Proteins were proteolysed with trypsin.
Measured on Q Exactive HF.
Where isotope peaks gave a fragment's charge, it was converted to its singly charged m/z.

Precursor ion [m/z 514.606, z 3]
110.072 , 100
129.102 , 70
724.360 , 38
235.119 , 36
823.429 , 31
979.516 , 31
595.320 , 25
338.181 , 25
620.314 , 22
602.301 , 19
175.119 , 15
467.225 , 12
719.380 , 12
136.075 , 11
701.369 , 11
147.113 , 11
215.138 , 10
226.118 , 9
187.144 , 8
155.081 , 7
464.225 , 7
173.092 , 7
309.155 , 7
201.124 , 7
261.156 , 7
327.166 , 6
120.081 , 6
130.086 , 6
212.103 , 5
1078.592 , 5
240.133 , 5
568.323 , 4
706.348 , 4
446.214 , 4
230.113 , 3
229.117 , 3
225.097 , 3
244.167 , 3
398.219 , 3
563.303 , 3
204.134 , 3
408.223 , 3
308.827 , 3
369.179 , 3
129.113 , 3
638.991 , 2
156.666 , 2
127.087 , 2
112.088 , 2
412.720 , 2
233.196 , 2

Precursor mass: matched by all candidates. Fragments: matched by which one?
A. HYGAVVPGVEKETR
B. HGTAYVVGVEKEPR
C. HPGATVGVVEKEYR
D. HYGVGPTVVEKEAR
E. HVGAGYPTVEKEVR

Answer: C, HPGATVGVVEKEYR.

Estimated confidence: almost certain
Ion assignments: y1 +R 175.119, y2 +Y 338.181, y3 +E 467.225, y4 +K 595.320, y5 +E 724.360, y6 +V 823.429, y8 +GV 979.516, y9 +V 1078.592, b2 +HP 235.119, b5 +GAT 464.225, b7 +VG 620.314, b8 +V 719.380, y5-H2O 706.348, b5-H2O 446.214, b7-H2O 602.301, b8-H2O 701.369, PG-CO internal 127.087, PG internal 155.081, AT internal 173.092, TV internal 201.124, GAT-H2O internal 212.103, PGA internal 226.118, VE internal 229.117, GAT internal 230.113, PGAT internal 327.166, Imm-H 110.072, Imm-R-NH3 112.088, Imm-R 129.113, Imm-Y 136.075